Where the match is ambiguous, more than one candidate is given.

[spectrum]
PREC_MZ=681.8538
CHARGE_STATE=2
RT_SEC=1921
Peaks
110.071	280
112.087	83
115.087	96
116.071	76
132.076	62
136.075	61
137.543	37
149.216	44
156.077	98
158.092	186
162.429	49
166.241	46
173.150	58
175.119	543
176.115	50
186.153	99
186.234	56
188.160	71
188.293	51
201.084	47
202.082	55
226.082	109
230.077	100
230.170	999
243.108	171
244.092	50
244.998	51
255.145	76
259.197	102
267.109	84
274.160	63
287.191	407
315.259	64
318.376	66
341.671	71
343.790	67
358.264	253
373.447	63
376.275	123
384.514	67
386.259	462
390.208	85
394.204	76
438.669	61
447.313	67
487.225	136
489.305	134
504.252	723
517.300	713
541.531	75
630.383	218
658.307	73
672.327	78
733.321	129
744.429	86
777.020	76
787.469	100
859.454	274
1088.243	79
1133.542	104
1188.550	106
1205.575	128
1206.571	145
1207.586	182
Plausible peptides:
- [TMT6plex]-GVMLNDNQSR	99%
Precursor mass error: +0.4 ppm | Bond coverage: 8 of 9 | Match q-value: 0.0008
Peak identities: 112.087 = immonium R-NH3, 158.092 = y(1)-NH3, 175.119 = y(1), 202.082 = internal ND-CO, 230.077 = internal ND, 230.170 = cleaved tag, 243.108 = internal NQ, 259.197 = a(1), 287.191 = b(1), 358.264 = a(2), 386.259 = b(2), 390.208 = y(3), 487.225 = y(4)-NH3, 489.305 = a(3), 504.252 = y(4), 517.300 = b(3), 630.383 = b(4), 733.321 = y(6), 744.429 = b(5), 859.454 = b(6)

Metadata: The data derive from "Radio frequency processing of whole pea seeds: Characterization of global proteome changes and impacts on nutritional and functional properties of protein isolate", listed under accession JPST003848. Taxon: Lathyrus oleraceus subsp. oleraceus. The sample: material: seed protein isolate. The proteins had been digested by trypsin. Instrument: Q Exactive (fragmentation by HCD).